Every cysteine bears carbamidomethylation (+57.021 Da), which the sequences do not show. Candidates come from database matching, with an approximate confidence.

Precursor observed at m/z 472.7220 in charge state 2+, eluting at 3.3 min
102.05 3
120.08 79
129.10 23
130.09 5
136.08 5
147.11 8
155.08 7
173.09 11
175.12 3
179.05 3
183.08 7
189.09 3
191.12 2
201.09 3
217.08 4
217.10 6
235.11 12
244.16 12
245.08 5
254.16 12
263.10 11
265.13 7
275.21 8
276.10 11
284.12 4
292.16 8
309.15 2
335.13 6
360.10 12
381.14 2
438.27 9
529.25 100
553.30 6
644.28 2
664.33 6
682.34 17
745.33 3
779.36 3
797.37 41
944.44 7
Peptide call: FDEDYKK - secure, 99%
Calculated mass: 943.4287 Da
Explained intensity: 57%
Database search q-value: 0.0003
Annotated peaks:
102.05 3 immonium E
120.08 79 immonium F
129.10 23 y1-H2O
130.09 5 y1-NH3
136.08 5 immonium Y
147.11 8 y1
155.08 7 ?
173.09 11 ?
175.12 3 ?
179.05 3 ?
183.08 7 ?
189.09 3 ?
191.12 2 ?
201.09 3 ?
217.08 4 internal DE-CO
217.10 6 ?
235.11 12 a2
244.16 12 ?
245.08 5 internal DE
254.16 12 ?
263.10 11 b2
265.13 7 ?
275.21 8 y2
276.10 11 ?
284.12 4 ?
292.16 8 internal YK
309.15 2 ?
335.13 6 ?
360.10 12 internal DED
381.14 2 ?
438.27 9 y3
529.25 100 ?
553.30 6 y4
644.28 2 ?
664.33 6 y5-H2O
682.34 17 y5
745.33 3 ?
779.36 3 y6-H2O
797.37 41 y6
944.44 7 precursor

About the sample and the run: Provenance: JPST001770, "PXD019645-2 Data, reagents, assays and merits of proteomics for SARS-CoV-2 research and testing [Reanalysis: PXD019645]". The proteins underwent trypsin digestion. Mass spectrometer used: Orbitrap Fusion Lumos.